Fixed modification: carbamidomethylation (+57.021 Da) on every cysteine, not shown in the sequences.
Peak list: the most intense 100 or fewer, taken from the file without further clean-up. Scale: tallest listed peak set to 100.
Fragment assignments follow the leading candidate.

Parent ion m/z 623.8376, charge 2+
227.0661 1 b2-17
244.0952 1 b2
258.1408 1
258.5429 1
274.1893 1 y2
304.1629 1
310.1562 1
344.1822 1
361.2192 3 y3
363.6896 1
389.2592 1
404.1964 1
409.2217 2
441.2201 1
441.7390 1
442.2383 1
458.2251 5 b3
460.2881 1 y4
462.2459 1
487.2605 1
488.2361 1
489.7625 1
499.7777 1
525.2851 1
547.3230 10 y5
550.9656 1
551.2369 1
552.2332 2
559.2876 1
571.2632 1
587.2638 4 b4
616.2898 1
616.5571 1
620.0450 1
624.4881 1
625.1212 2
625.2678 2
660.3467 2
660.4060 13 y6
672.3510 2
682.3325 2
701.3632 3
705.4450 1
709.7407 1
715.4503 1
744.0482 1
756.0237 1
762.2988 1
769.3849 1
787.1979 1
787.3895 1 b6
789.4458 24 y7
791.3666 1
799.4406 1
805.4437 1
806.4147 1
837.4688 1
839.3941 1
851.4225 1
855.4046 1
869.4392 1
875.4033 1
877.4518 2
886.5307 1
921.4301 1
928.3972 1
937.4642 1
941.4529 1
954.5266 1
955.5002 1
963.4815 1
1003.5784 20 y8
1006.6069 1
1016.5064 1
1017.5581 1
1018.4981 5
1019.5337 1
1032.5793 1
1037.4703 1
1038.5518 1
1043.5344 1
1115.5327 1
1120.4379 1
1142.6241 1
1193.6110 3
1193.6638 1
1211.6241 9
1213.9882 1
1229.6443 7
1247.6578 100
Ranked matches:
1. DQK[+86.0368]ELSVSVR 90%
Formula: C52H91N15O20
Calculated mass: 1245.6565 Da
Mass error: +3.3 ppm
Bonds covered: 7 of 9
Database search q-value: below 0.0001
Protein match: Utrophin (Utrn, E9Q6R7)
Location: 562-571
Organism: Mus musculus
Precursor neutral mass: 1245.661 Da
Order taken from the database: D1-Q2, V9-R10

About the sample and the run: Biological source: Mus musculus. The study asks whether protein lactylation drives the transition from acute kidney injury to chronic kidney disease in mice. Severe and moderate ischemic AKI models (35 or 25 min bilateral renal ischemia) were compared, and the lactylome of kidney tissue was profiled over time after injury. Recorded for this sample: material: kidney. The peptides come from proteins digested with trypsin. The spectra were recorded on timsTOF Pro. Note that fragments of known charge are reported as if singly charged.